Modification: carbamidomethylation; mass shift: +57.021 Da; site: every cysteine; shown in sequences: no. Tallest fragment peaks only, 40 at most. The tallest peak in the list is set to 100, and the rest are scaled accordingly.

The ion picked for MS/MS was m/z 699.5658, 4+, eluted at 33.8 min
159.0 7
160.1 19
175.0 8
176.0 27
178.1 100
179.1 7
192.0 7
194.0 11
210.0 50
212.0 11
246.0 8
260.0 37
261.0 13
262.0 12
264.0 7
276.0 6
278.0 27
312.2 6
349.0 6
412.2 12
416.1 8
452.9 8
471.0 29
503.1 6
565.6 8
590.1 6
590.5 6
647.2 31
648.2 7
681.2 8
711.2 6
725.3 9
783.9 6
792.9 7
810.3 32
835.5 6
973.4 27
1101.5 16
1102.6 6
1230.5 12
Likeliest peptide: unidentified
Neutral mass: 2794.234 Da

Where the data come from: For digestion, trypsin was used. The data were collected using HCD fragmentation. Fragments were measured at unit resolution, so match them within 0.5 m/z.